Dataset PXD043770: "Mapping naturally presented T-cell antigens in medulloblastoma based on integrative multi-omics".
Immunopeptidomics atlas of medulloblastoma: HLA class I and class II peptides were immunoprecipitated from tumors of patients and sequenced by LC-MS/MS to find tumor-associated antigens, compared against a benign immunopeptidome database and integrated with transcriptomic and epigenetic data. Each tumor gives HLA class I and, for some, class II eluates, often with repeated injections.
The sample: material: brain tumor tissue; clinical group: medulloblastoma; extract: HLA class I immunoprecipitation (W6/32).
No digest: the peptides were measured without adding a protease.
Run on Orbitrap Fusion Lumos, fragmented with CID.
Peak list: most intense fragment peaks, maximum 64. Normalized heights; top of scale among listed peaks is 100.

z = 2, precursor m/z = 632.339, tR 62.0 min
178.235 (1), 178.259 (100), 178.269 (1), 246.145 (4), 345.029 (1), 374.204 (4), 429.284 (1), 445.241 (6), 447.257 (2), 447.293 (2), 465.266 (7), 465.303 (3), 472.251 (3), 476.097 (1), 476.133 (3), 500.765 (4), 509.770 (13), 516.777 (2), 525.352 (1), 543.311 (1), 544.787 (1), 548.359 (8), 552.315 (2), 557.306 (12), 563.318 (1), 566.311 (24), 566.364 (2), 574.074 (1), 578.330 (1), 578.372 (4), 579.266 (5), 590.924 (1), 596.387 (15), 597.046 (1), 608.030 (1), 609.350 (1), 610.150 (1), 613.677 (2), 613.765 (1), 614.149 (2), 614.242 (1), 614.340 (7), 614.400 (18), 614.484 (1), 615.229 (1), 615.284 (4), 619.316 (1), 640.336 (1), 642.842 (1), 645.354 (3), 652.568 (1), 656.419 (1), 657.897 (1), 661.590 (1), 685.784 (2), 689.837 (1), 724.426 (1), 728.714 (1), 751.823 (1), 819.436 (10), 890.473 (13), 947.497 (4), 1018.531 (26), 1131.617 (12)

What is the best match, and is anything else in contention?
TRVDFSLAGALN
Probability correct: 0.99

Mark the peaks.
1018.531: b10, 566.311: b11++, 890.473: b8, 509.770: b10++, 557.306: b11-H2O++, 1131.617: b11, 819.436: b7, 445.241: y5, 246.145: y2, 374.204: y4, 947.497: b9, 500.765: b10-H2O++, 472.251: b4, 645.354: y7, 619.316: b5

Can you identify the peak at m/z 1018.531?
The peak at m/z 1018.531 is the ion b10, which here means the first 10 residues (TRVDFSLAGA), charge 1+.